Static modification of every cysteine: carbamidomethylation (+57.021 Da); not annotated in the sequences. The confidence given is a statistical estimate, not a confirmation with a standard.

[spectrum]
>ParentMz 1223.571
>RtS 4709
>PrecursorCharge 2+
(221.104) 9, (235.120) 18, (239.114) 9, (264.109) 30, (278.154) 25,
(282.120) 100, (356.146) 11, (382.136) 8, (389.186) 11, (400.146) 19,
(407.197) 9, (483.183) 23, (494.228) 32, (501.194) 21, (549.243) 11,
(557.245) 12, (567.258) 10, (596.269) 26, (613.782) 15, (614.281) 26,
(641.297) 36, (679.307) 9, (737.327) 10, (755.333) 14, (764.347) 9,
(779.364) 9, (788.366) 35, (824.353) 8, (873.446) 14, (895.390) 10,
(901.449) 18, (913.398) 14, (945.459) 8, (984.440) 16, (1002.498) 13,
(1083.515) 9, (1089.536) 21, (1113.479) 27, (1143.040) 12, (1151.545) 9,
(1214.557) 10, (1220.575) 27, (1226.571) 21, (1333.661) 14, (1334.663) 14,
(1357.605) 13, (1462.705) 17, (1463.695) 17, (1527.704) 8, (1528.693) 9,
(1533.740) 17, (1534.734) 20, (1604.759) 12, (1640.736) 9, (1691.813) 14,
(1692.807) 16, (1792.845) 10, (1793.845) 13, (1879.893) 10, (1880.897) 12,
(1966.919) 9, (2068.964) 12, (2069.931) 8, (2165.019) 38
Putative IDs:
1. SGHPTSSTSAAEIMSTLFFSEMK | 99%
Modifications: none; Molecular formula: C105H164N26O37S2; Share of listed intensity explained: 76%; Bonds covered: 19 of 22; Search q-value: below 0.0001
Peak assignments: HP internal (235.120); b3-18 (264.109); y2 (278.154); b3 (282.120); y3-18 (389.186); y3 (407.197); y4 (494.228); b6-18 (549.243); b12^2+ (557.245); b6 (567.258); b13^2+ (613.782); y5 (641.297); b14^2+ (679.307); b8-18 (737.327); b8 (755.333); b16-18^2+ (764.347); y6 (788.366); b9-18 (824.353); b10-18 (895.390); y7 (901.449); b10 (913.398); b11 (984.440); y8 (1002.498); y9 (1089.536); b12 (1113.479); y21-17^2+ (1143.040); y21^2+ (1151.545); precursor-18^2+ (1214.557); y10 (1220.575); b13 (1226.571); y11 (1333.661); y11 isotope (1334.663); b14 (1357.605); y12 (1462.705); y13 (1533.740); y13 isotope (1534.734); y14 (1604.759); y15 (1691.813); y15 isotope (1692.807); y16 (1792.845); y16 isotope (1793.845); y17 (1879.893); y17 isotope (1880.897); y18 (1966.919); y20 (2165.019)

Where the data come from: The protease used was trypsin. Fragmentation was done with HCD.